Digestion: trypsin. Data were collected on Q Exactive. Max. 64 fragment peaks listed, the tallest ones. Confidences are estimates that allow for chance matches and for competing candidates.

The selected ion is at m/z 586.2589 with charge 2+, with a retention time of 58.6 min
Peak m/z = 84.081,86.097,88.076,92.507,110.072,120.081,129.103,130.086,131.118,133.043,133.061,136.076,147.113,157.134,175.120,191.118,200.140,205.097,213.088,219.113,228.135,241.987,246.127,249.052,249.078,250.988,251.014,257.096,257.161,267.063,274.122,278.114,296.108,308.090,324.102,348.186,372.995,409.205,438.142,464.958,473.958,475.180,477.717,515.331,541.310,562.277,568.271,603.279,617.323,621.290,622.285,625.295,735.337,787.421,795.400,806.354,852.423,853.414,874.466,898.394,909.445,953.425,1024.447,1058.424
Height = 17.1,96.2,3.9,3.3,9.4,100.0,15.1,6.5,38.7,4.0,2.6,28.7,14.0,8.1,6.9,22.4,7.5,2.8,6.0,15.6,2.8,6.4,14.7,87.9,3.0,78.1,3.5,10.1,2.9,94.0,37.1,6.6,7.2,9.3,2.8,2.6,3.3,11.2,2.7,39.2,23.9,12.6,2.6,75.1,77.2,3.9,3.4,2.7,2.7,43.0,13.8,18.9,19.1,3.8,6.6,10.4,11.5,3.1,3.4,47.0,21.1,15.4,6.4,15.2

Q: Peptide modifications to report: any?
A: Yes. Modification entry: carbamidomethylation on C2.

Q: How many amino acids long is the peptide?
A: Residues: 9.

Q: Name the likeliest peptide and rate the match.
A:
* LC[+57.0215]YNPDFDK | 99%

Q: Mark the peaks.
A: [(84.081, "Imm-K-NH3"), (86.097, "Imm-L/I"), (120.081, "Imm-F"), (129.103, "y1-H2O"), (130.086, "y1-NH3"), (133.043, "Imm-C(cam)"), (136.076, "Imm-Y"), (147.113, "y1"), (246.127, "a2"), (274.122, "b2"), (409.205, "y3"), (438.142, "int. C[+57.0215]YN"), (475.180, "int. PDFD"), (603.279, "y5-H2O"), (621.290, "y5"), (735.337, "y6"), (898.394, "y7"), (1058.424, "y8")]

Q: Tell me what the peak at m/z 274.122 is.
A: m/z 274.122 is labelled b2, which refers to the first 2 residues (LC), charge 1+.